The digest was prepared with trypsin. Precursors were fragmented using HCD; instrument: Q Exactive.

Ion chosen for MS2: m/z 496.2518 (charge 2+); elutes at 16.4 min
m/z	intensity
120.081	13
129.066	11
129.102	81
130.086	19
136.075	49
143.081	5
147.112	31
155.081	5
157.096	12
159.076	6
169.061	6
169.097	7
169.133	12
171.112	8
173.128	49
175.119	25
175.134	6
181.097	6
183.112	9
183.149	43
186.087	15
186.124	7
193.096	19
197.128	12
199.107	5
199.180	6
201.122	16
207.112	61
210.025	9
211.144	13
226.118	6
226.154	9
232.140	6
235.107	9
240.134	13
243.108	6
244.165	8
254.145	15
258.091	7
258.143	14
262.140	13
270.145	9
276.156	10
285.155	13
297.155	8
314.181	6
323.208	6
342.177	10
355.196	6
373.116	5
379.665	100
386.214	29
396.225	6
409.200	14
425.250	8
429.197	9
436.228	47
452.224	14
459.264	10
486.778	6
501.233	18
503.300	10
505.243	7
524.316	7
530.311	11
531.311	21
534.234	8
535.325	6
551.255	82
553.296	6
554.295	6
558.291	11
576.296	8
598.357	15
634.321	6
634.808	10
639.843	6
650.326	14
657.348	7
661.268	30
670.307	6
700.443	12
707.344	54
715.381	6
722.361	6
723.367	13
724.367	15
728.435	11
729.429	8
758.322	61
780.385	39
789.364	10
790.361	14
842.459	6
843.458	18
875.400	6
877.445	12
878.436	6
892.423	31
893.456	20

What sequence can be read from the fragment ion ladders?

Precursor m/z 496.2518 at 2+ works out to 990.489 Da neutral mass.

In the y series, reading runs from the C-terminus and begins at water plus a proton (19.018):
y1 175.119: +156.101 = R
y2 232.140: +57.021 = G
y4 436.228: +204.088 = a gap that fits F + G (order open)
y5 551.255: +115.027 = a mass that would fit D
y6 650.326: +99.071 = V
y7 707.344: +57.018 = G
y9 892.423: +185.079 = a gap that fits A + N, or G + Q (order open)
Step from the last y ion to MH+: 99.07 = V

b series, read from the N-terminus, beginning at a proton (1.007):
b? 157.096: +156.089 = a gap that fits R, or G + V (order open)
b? 285.155: +128.059 = Q
b? 342.177: +57.022 = G

Given the precursor mass, the b ion at 157.096 and the y ion at 892.423 break bonds that are 57.02 apart: G

Sequence with mass gaps: VGQGV[115.027][204.088]GR.

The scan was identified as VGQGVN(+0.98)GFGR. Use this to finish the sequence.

The gap of 115.027 is N(+0.98), calculated 115.027.
The gap of 204.088 is GF, calculated 204.090.
Peptide mass: 990.488 Da (calculated).

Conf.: high
Fragment assignments: {"120.08": "Imm-F", "129.10": "a2+", "157.10": "b2+", "175.12": "y1+", "232.14": "y2+", "243.11": "internal-GQG", "285.16": "b3+", "314.18": "a4+", "342.18": "b4+", "436.23": "y4+", "534.23": "y5-NH3+", "551.26": "y5+", "650.33": "y6+", "707.34": "y7+", "875.40": "y9-NH3+", "892.42": "y9+"}